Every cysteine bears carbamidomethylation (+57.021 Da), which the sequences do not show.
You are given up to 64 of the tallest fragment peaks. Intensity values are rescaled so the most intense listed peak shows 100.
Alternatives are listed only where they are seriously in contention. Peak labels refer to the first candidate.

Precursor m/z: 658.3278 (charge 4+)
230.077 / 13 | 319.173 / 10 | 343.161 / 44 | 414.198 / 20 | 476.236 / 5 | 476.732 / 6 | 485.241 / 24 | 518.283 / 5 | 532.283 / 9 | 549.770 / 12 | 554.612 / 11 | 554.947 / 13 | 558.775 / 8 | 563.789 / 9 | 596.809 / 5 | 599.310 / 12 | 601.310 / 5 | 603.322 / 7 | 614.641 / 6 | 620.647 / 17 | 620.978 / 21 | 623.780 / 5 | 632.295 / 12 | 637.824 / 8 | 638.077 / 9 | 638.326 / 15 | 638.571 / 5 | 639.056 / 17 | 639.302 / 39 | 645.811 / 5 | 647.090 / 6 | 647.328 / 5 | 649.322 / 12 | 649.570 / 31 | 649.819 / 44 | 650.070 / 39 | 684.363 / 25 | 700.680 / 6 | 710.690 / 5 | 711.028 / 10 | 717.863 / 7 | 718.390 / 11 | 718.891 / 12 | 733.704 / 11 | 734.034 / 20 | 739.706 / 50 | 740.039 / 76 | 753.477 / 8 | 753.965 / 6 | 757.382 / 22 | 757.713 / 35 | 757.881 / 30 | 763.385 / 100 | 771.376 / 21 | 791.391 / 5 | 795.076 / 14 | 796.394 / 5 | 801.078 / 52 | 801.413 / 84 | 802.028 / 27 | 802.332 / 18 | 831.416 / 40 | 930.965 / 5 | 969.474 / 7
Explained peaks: 319.173 -> y(3) +GSR; 532.283 -> y(5) +NV; 603.322 -> y(6) +A; 563.789 -> y(10)^2; 599.310 -> y(11)^2 +A; 684.363 -> y(13)^2 +GL; 757.881 -> y(14)^2 +M(ox); 831.416 -> y(15)^2 +F; 554.612 -> y(15)^3; 620.647 -> y(17)^3 +PT; 710.690 -> y(19)^3 +RN; 739.706 -> y(20)^3 +S; 763.385 -> y(21)^3 +A; 801.078 -> y(22)^3 +L; 230.077 -> b(2) +ND; 343.161 -> b(3) +L; 414.198 -> b(4) +A; 771.376 -> b(7) +SRN; 969.474 -> b(9) +PT; 485.241 -> b(9)^2; 558.775 -> b(10)^2 +F; 632.295 -> b(11)^2 +M(ox); 476.236 -> b(9)-H2O^2; 476.732 -> b(9)-NH3^2; 549.770 -> b(10)-H2O^2; 623.780 -> b(11)-NH3^2; 554.947 -> y(15)^3 iso1; 620.978 -> y(17)^3 iso1; 711.028 -> y(19)^3 iso1; 740.039 -> y(20)^3 iso1; 801.413 -> y(22)^3 iso1
Best candidate: NDLASRNPTFM(ox)GLALHCIANVGSR
Confidence in the match: confident, 99%
PTMs: oxidation on M11
Formula: C110H180N36O35S2
Precursor mass error: -1.2 ppm
Backbone bonds with an ion: 13 of 23
Protein's organism: Mus musculus
Stretches of unproven order: N1-D2, R6-N7, P8-T9, G12-L13, L15-I18, N20-V21, G22-R24

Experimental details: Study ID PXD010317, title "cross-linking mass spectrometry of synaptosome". Taxon: Mus musculus. Recorded for this sample: run type: fraction series; strain: C57BL/6; material: hippocampus; extract: synaptosome fraction; treatment: DSSO cross-linking; fraction: SCX fraction 17. The sample was digested using trypsin. Peptides were fragmented with CID and the spectra were recorded on LTQ Orbitrap Elite.